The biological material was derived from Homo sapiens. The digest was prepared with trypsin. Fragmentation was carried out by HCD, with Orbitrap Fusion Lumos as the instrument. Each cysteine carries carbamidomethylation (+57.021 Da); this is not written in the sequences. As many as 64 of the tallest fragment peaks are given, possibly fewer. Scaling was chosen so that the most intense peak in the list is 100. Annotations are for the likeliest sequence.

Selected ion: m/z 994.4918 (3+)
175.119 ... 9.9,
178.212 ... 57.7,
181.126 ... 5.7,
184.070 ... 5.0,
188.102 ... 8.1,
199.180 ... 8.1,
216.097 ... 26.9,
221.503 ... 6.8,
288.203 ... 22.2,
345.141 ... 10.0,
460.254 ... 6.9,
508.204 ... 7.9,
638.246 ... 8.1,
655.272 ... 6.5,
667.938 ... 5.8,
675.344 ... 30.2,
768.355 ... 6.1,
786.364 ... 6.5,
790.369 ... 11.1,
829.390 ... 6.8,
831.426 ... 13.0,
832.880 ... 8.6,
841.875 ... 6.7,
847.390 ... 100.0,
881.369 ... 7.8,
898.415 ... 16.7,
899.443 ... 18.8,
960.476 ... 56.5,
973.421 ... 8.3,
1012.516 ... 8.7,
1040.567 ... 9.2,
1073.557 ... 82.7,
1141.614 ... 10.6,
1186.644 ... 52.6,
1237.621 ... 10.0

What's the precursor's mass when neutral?
2980.454 Da, from (m/z − 1.00728) × 3.

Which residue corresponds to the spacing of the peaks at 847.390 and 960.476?
The observed gap, 113.086, agrees with the residue mass of leucine or isoleucine (L/I), 113.084.

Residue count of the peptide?
25 residues long.

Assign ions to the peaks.
y1 +R 175.12, y2 +L 288.20, y4 +GD 460.25, y6 +SQ 675.34, y7 +D 790.37, y8 +G 847.39, y9 +L 960.48, y10 +L 1073.56, y11 +I 1186.64, b2 +NT 216.10, b3 +E 345.14, b4 +Y 508.20, b5 +F 655.27, b13²⁺ 841.88, b14²⁺ +I 898.42, b5-NH3 638.25, a2 188.10

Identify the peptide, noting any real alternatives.
NTEYFNQLK(gg)DNSNIILLGDSQGDLR
Estimated confidence: 99%